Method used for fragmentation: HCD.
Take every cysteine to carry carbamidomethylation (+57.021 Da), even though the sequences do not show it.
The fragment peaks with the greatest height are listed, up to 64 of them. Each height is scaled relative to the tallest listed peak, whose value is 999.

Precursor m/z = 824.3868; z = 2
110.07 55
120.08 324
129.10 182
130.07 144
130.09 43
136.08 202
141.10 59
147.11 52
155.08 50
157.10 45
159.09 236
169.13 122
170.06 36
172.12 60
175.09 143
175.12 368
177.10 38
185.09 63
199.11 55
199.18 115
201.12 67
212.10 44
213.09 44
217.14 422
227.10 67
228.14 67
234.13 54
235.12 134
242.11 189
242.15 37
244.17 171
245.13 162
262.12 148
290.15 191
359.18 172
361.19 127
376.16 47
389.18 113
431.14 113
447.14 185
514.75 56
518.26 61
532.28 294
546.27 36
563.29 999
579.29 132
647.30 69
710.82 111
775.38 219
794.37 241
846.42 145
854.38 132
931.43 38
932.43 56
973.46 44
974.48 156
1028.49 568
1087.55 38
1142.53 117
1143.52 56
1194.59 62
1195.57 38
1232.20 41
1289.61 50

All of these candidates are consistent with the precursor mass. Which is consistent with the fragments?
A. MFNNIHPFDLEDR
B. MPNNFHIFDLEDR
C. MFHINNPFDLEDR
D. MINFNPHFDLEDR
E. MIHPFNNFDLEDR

D; MINFNPHFDLEDR. Count of matched b and y ions: 8 for A, 6 for B, 6 for C, 12 for D and 7 for E.

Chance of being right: 99%
Identified fragments:
110.07,imm(H)
120.08,imm(F)
175.12,y1
217.14,a2
245.13,b2
290.15,y2
359.18,b3
376.16,internal-NFN
514.75,y8++
532.28,y4
647.30,y5
794.37,y6
931.43,y7
1028.49,y8
1142.53,y9
1289.61,y10